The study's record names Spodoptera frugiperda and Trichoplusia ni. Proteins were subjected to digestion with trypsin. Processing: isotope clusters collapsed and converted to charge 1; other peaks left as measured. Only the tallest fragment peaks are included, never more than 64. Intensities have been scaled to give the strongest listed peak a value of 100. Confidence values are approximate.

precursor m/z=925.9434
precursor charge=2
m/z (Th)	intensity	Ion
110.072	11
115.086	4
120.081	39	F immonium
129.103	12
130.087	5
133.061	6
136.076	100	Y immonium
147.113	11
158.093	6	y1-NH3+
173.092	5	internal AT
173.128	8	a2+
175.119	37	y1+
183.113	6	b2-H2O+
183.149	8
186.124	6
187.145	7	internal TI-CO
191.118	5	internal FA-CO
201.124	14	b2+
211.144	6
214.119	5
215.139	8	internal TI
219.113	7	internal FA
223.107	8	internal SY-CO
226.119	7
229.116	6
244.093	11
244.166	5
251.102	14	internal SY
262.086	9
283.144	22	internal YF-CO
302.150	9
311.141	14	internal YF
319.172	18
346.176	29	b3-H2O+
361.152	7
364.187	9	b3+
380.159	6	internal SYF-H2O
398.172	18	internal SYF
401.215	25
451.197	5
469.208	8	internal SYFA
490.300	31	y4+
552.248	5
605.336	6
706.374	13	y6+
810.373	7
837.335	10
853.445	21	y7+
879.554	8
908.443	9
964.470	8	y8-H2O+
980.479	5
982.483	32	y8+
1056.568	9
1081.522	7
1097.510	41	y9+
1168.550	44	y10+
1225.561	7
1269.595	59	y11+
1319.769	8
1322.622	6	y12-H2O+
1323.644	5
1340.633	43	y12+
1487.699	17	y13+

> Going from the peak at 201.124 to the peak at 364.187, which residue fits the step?
The residue mass of tyrosine (Y) is 163.063, which matches the gap of 163.063.

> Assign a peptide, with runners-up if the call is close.
ISYFATADEFTDTTIR
Est. probability: 99%

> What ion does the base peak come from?
The signal at m/z 136.076 corresponds to Y immonium, namely the immonium ion of tyrosine.

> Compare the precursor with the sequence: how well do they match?
The expected m/z is 925.9440, making the error -0.6 ppm.

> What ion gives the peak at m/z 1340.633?
mz=1340.633; ion=y12+; description=the last 12 residues (ATADEFTDTTIR), charge 1+

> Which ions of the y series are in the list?
y1, y4, y6, y7, y8, y9, y10, y11, y12 and y13.